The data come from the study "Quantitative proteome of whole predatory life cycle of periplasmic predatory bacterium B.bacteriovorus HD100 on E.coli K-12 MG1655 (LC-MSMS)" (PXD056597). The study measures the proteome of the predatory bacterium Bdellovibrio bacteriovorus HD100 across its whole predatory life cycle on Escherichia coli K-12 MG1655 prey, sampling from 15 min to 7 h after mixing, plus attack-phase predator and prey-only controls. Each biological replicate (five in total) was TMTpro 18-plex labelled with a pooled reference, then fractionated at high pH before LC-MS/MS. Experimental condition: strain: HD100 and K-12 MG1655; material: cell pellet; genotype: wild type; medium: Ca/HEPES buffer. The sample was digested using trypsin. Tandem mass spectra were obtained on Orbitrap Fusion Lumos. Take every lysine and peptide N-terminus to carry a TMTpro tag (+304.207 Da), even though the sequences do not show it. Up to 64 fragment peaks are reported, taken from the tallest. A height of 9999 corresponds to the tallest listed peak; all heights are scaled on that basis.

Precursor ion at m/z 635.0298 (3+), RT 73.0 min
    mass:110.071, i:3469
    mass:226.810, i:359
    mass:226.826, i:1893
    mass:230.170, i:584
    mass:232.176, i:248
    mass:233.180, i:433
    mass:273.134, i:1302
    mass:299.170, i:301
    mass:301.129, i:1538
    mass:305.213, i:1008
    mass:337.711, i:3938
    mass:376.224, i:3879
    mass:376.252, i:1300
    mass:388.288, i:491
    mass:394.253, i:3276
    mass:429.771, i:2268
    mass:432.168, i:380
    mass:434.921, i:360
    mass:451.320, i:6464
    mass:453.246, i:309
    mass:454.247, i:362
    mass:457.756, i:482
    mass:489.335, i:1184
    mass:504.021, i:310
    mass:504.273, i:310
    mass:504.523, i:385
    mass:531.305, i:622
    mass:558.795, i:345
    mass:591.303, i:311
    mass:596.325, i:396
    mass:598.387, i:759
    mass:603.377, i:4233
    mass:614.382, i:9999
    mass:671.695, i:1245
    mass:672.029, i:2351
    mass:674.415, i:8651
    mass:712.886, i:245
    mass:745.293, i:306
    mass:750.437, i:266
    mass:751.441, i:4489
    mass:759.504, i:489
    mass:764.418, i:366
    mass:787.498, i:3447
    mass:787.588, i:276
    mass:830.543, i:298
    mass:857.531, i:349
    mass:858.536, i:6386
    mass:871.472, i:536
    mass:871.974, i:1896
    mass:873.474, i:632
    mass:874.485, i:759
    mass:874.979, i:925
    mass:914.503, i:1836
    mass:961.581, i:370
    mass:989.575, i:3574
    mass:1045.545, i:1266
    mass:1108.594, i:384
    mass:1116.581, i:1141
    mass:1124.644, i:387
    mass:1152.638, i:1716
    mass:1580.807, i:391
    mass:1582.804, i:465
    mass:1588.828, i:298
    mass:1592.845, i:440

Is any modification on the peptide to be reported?
The answer is no.

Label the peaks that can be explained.
451.320 is y1; 614.382 is y2; 751.441 is y3; 376.224 is y3 2+; 914.503 is y4; 457.756 is y4 2+; 1045.545 is y5; 1116.581 is y6; 558.795 is y6 2+; 764.418 is y10 2+; 376.252 is b1; 489.335 is b2; 603.377 is b3; 674.415 is b4; 787.498 is b5; 858.536 is b6; 989.575 is b7; 1152.638 is b8; 759.504 is a5; 830.543 is a6; 961.581 is a7; 1124.644 is a8; 273.134 is internal-YH-CO; 299.170 is internal-LNA; 301.129 is internal-YH; 432.168 is internal-MYH; 110.071 is imm H; 305.213 is tag ion

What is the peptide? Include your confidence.
ALNALAMYHYK (confident, 99%)

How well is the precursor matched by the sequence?
The calculated m/z is 635.0300, so the error is -0.4 ppm.

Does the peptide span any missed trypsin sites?
Count: 0.

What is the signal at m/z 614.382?
Assignment for m/z 614.382: y2, i.e. the last 2 residues (YK), charge 1+.